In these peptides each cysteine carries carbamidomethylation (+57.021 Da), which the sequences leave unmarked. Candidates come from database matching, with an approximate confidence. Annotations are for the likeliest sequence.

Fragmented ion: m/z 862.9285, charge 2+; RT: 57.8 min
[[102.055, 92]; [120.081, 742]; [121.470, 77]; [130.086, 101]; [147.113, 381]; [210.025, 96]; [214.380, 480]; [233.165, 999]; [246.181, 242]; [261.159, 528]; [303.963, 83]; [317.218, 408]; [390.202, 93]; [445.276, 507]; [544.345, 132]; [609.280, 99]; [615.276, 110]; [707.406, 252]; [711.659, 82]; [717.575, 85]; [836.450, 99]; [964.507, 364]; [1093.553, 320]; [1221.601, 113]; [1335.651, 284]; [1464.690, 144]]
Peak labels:
| m/z | ion |
|---|---|
| 147.113 | y1 +K |
| 246.181 | y2 +V |
| 317.218 | y3 +A |
| 445.276 | y4 +Q |
| 544.345 | y5 +V |
| 707.406 | y6 +Y |
| 836.450 | y7 +E |
| 964.507 | y8 +Q |
| 1093.553 | y9 +E |
| 1221.601 | y10 +Q |
| 1335.651 | y11 +N |
| 1464.690 | y12 +E |
| 261.159 | b2 +FL |
| 390.202 | b3 +E |
| 130.086 | y1-NH3 |
| 615.276 | b5-NH3 |
| 233.165 | a2 |
| 102.055 | imm. E |
| 120.081 | imm. F |
Best candidate: FLENQEQEYVQAVK (confident, 99%)
Mods: none
Formula: C77H117N19O26
Monoisotopic mass: 1723.8417 Da
Share of listed intensity explained: 85%
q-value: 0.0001
From protein: Annexin A1 (Anxa1, P10107)
Location: 13-26
Protein's organism: Mus musculus
Residues whose order the peaks leave open: F1-L2

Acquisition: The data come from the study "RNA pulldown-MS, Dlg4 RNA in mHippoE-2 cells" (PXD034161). Organism(s): Mus musculus. Biotinylated synthetic RNA baits (A or m6A) on streptavidin-agarose incubated with mHippoE-2 cell lysate, washed at least five times, eluted with free biotin; LC-MS/MS on Q Exactive HF. Conditions of this sample: strain: mHippoE-2; material: hippocampal cell line lysate; extract: RNA pulldown, streptavidin-agarose, biotin elution. Proteins were cut into peptides with trypsin. Instrument for these spectra: Q Exactive HF.